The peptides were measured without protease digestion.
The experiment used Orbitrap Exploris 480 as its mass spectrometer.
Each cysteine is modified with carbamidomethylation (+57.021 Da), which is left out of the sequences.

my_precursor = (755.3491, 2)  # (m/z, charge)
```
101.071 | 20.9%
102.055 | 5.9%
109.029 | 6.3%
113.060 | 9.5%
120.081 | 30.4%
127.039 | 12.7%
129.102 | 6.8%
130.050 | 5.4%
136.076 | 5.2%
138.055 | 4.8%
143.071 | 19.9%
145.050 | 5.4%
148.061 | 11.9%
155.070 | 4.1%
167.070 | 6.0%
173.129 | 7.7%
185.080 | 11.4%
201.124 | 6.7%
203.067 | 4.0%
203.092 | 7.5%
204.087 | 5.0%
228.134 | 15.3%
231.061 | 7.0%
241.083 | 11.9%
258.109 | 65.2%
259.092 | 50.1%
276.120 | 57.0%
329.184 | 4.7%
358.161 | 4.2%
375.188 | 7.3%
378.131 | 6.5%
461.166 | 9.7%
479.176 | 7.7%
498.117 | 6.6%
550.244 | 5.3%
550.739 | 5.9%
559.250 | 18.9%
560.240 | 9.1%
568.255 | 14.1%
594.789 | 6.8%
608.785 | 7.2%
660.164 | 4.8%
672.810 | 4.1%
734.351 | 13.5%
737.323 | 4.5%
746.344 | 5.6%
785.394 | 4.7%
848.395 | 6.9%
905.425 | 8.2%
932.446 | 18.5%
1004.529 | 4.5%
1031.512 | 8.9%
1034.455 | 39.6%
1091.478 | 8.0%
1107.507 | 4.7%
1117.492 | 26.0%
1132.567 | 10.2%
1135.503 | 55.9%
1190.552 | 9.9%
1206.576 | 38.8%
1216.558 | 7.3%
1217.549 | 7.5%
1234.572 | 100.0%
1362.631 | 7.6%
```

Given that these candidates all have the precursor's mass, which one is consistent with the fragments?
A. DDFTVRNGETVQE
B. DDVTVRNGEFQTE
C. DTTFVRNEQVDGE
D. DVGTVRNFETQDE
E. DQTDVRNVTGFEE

A - DDFTVRNGETVQE.

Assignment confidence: 0.99
Peak assignments:
b11: 1234.572
y2-H2O: 258.109
y2: 276.120
b10: 1135.503
y2-NH3: 259.092
b9: 1034.455
a11: 1206.576
F immonium: 120.081
b10-H2O: 1117.492
Q immonium: 101.071
b10-H2O++: 559.250
y8: 932.446
internal VQ: 228.134
b10++: 568.255
b6: 734.351
y1: 148.061
y10: 1132.567
b4-H2O: 461.166
b5-H2O: 560.240
y9: 1031.512
internal TV-CO: 173.129
b4: 479.176
b12: 1362.631
b11-NH3: 1217.549
b11-H2O: 1216.558
y3: 375.188
b11-H2O++: 608.785
b2: 231.061
b7: 848.395
internal TV: 201.124
b3: 378.131
E immonium: 102.055
precursor-H2O++: 746.344
y1-H2O: 130.050
internal TVQ: 329.184
a10: 1107.507
y3-NH3: 358.161
b12-H2O++: 672.810
a2: 203.067